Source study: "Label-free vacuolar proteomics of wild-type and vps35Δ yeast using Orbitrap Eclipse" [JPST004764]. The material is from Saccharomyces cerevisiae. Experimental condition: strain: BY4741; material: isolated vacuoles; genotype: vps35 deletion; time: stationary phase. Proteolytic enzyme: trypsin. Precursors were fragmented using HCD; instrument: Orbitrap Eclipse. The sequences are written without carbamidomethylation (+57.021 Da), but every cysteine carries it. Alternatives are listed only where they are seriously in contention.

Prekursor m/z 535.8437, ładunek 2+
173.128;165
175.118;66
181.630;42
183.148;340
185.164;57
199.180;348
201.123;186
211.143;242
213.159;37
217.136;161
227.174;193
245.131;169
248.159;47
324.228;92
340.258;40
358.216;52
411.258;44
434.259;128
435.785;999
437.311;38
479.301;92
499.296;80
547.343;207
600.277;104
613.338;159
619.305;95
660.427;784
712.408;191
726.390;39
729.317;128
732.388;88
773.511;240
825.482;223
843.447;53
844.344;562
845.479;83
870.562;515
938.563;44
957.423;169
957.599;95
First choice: ISPILISVTK (high, 99%)
PTMs: none | Chemical formula: C50H91N11O14 | From protein: Sporulation protein RMD8 (RMD8, P43620) | Protein positions: 523-532 | Observed mass: 1069.673 Da | Residues whose order the peaks leave open: S7-V8, T9-K10
Identified fragments:
- y8^2, 435.785
- y6, 660.427
- y8, 870.562
- int. IL-28, 199.180
- int. PI-28, 183.148
- int. PI, 211.143
- y7, 773.511
- y5, 547.343
- int. IL, 227.174
- b2, 201.123
- a2, 173.128
- y4, 434.259
- y9, 957.599
- int. PIL, 324.228
- y9^2, 479.301
- y2, 248.159
- b4, 411.258
- int. ILI, 340.258
- int. PILI, 437.311